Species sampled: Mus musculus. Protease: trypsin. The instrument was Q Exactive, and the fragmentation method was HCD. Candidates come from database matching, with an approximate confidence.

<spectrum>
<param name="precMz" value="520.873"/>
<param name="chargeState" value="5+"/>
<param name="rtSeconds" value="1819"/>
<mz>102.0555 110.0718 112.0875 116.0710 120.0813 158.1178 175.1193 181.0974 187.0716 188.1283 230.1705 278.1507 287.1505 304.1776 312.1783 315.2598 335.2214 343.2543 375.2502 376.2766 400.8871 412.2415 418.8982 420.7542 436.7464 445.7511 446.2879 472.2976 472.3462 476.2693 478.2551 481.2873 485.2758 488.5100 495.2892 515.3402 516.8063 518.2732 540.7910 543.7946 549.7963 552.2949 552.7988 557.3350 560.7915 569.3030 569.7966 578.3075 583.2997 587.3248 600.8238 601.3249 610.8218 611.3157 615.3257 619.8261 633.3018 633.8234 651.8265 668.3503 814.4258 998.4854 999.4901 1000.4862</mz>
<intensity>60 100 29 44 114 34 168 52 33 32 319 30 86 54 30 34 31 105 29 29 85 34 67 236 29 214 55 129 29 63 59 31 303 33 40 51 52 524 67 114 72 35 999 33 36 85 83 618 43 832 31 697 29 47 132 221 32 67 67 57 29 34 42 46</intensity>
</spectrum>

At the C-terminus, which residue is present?
Arginine [R].

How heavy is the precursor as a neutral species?
2599.329 Da; that is (m/z − 1.00728) times 5.

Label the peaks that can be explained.
102.0555 -> immonium E; 110.0718 -> immonium H; 112.0875 -> immonium R-NH3; 120.0813 -> immonium F; 175.1193 -> y(1)+; 187.0716 -> int GE; 230.1705 -> whole tag; 304.1776 -> int FR; 315.2598 -> a(1)+; 335.2214 -> y(3)++; 343.2543 -> b(1)+; 412.2415 -> y(5)-NH3++; 420.7542 -> y(5)++; 436.7464 -> b(5)-H2O++; 445.7511 -> b(5)++; 472.2976 -> b(2)+; 476.2693 -> y(6)-H2O++; 485.2758 -> y(6)++; 495.2892 -> b(6)++; 518.2732 -> int DFRV; 540.7910 -> y(7)-H2O++; 543.7946 -> b(7)-H2O++; 549.7963 -> y(7)++; 552.7988 -> b(7)++; 569.7966 -> y(8)-NH3++; 578.3075 -> y(8)++; 587.3248 -> b(3)+; 601.3249 -> b(8)++; 619.8261 -> y(9)-CH4SO++; 651.8265 -> y(9)++

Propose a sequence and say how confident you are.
{"[TMT6plex]-LEDFRVDPPM[Oxidation]GEEGNHK[TMT6plex]R": 0.99}

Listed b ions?
b1, b2, b3, b5, b6, b7 and b8.

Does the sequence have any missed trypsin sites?
Cleavage was missed after R5 and K17, for a total of 2.